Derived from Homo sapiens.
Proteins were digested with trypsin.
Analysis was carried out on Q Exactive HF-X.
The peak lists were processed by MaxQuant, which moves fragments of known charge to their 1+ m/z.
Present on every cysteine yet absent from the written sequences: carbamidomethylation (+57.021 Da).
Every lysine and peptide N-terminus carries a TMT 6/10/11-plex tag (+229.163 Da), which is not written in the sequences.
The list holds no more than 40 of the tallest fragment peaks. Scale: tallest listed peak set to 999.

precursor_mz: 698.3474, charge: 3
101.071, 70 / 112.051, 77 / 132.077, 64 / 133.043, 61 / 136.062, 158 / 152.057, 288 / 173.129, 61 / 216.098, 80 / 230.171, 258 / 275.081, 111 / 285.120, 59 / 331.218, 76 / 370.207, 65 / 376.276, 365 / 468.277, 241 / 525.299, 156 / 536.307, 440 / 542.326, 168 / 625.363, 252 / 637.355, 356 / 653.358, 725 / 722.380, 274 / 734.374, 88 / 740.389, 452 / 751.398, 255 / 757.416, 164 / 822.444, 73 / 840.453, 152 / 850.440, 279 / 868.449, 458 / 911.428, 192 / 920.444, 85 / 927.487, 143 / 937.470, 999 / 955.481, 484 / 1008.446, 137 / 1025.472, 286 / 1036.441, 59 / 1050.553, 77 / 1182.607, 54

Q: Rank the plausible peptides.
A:
- THGQSQSINCNTCK, 99%

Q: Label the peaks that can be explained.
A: [(376.276, "y1"), (536.307, "y2"), (637.355, "y3"), (751.398, "y4"), (911.428, "y5"), (1025.472, "y6"), (331.218, "b1"), (468.277, "b2"), (525.299, "b3"), (653.358, "b4"), (740.389, "b5"), (868.449, "b6"), (955.481, "b7"), (1182.607, "b9"), (734.374, "y4-NH3"), (1008.446, "y6-NH3"), (722.380, "b5-H2O"), (850.440, "b6-H2O"), (937.470, "b7-H2O"), (1050.553, "b8-H2O"), (625.363, "a4"), (840.453, "a6"), (927.487, "a7"), (216.098, "int. QS"), (275.081, "int. NC"), (101.071, "imm. Q"), (133.043, "imm. C(cam)"), (230.171, "tag ion")]